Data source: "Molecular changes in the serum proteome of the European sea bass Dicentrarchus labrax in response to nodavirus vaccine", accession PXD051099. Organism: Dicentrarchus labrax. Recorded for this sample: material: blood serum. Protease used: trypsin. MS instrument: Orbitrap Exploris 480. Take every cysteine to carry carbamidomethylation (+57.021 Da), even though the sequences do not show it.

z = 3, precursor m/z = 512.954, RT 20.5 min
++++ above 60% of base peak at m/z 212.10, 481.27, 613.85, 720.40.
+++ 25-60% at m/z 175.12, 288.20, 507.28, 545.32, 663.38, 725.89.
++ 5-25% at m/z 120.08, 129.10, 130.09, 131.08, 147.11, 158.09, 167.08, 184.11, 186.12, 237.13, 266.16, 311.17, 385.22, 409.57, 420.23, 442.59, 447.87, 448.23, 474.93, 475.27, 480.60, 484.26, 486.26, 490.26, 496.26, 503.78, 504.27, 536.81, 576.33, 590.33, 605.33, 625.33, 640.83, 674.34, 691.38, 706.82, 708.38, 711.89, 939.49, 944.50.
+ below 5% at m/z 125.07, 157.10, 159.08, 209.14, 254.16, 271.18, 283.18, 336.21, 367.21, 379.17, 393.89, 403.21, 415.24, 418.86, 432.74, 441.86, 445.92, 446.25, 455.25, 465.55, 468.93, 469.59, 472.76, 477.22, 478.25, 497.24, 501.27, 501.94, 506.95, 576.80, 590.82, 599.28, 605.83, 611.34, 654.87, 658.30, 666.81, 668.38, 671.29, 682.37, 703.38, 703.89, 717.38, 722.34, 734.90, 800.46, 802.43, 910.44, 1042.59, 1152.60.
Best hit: PNVHKPRPHGELR
Confidence in the match: high, 99%
Modifications: none | Formula: C67H109N25O17 | Calculated monoisotopic mass: 1535.8433 Da | Explained intensity: 70% | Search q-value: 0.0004 | Protein match: Hephaestin (cp, A0A8C4EIT7) | Residues: 363-375 | Measured neutral mass: 1535.840 Da | Specificity: one end was not made by the enzyme | Residues the ladder does not order: P8-E11
Fragment matches:
* 158.09 = y1-17
* 175.12 = y1
* 184.11 = a2
* 209.14 = VH-28 internal
* 212.10 = b2
* 237.13 = VH internal
* 254.16 = PR internal
* 266.16 = HK internal
* 271.18 = y2-17
* 283.18 = a3
* 288.20 = y2
* 311.17 = b3
* 409.57 = y10^3+
* 415.24 = b7^2+
* 420.23 = a4
* 432.74 = y7^2+
* 442.59 = y11^3+
* 448.23 = b4
* 472.76 = y8-17^2+
* 480.60 = y12^3+
* 481.27 = y8^2+
* 506.95 = precursor-18^3+
* 507.28 = precursor-17^3+
* 536.81 = y9-17^2+
* 545.32 = y9^2+
* 576.33 = b5
* 605.33 = y10-17^2+
* 613.85 = y10^2+
* 625.33 = b11^2+
* 654.87 = y11-17^2+
* 663.38 = y11^2+
* 674.34 = PRPHGE internal
* 708.38 = y6
* 711.89 = y12-17^2+
* 720.40 = y12^2+
* 944.50 = y8-17